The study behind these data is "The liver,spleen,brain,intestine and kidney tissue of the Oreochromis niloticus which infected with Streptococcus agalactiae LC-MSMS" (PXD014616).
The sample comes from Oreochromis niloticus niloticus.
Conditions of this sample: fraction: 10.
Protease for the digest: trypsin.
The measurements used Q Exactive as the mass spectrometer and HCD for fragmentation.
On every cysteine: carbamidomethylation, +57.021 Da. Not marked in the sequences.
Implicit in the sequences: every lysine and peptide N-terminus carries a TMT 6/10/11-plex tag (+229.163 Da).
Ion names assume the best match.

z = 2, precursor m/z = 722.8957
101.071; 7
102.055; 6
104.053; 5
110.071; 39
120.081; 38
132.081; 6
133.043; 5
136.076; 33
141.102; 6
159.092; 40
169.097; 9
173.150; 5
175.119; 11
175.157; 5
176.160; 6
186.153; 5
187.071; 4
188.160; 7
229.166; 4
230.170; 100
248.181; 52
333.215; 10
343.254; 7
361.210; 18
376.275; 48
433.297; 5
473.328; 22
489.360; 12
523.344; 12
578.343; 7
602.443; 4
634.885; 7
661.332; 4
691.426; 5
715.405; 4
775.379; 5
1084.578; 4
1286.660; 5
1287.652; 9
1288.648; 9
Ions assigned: 376.275 [y1 +K], 523.344 [y2 +F], 1084.578 [y6], 361.210 [b1 +M], 661.332 [b3 +WN], 775.379 [b4 +N], 333.215 [a1], 104.053 [imm(M)], 120.081 [imm(F)], 159.092 [imm(W)], 230.170 [whole tag]
What it could be:
  MWNNFFK 98%
Share of listed intensity explained: 48%
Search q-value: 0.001
Observed mass: 1443.777 Da
Peptide ends: one end was not made by the enzyme
Order taken from the database: W2-N3